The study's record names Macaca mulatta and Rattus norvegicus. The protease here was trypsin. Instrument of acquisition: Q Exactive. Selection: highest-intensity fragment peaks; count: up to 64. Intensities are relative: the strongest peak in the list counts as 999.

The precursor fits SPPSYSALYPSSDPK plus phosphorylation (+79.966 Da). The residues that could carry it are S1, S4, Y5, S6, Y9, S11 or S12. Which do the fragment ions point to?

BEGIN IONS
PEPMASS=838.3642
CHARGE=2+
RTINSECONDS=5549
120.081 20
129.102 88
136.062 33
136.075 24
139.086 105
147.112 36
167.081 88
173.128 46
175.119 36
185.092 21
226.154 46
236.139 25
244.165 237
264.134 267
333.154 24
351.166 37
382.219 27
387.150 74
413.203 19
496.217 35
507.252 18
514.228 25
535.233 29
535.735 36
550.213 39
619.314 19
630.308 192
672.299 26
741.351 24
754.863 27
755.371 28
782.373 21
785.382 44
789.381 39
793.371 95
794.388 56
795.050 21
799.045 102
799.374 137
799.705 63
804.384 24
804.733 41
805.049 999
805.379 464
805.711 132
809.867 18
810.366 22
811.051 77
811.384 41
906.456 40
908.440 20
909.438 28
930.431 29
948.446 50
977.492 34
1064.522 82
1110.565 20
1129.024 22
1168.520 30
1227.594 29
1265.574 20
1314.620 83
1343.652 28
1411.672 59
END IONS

When tested against y14++ at 754.863, y12 at 1314.620 and y13 at 1411.672, the placement at S1 holds and the placement at S4 does not. There is a fit between y11 at 1227.594, y12 at 1314.620 and y13 at 1411.672 and S1, and none between y11 at 1227.594, y12 at 1314.620 and y13 at 1411.672 and Y5. With the modification on S1 there is a fit to y10 at 1064.522, y12 at 1314.620 and y13 at 1411.672; with it on S6 there is not. The peptide is S[+79.9663]PPSYSALYPSSDPK, with the modification on S1.

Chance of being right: 0.99
Peaks accounted for: y1-H2O at 129.102; imm. Y at 136.075; y1 at 147.112; b2-H3PO4 at 167.081; y2-H2O at 226.154; y2 at 244.165; b3-H3PO4 at 264.134; b4-H3PO4 at 351.166; internal-PSSD at 387.150; b5-H3PO4 at 514.228; y6 at 630.308; b7-H3PO4 at 672.299; y14++ at 754.863; y14++ iso1 at 755.371; b8-H3PO4 at 785.382; p-H3PO4++ at 789.381; y7 at 793.371; y8 at 906.456; b9-H3PO4 at 948.446; y9 at 977.492; y10 at 1064.522; y11 at 1227.594; y12 at 1314.620; y13 at 1411.672